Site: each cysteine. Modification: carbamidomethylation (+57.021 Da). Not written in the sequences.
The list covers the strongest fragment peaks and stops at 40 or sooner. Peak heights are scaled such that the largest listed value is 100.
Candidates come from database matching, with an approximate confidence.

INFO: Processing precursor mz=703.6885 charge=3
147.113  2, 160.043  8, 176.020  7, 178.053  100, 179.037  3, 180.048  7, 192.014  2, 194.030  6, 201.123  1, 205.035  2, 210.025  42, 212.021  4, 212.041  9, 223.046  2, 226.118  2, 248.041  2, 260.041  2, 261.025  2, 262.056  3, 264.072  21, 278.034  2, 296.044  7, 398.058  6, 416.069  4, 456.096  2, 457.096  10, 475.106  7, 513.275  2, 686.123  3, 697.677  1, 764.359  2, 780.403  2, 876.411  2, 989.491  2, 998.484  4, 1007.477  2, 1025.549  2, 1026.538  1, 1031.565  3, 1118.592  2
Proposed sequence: ISDSDRTTILDKCNETIK
How sure: fairly confident
Molecular formula: C86H149N25O34S | Backbone bonds with an ion: 7 of 17 | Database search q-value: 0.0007 | Protein match: Heat shock 70 kDa protein cognate 4 (Hsc70-4, P11147) | Position in protein: 562-579 | Species: Drosophila melanogaster | Neutral mass: 2108.044 Da | Order not fixed by the main ion series: D3-T8, D11-K12, C13-I17
Assigned peaks:
147.11  y1
201.12  b2
697.68  p-H2O+++
764.36  y6
876.41  b8
989.49  b9
998.48  y17++
1007.48  y8

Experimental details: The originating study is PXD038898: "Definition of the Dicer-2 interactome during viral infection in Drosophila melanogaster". Sample origin: Drosophila melanogaster. Experimental condition: material: whole adult flies; extract: anti-GFP immunoprecipitate. The proteins had been digested by trypsin. The spectra were recorded on Q Exactive.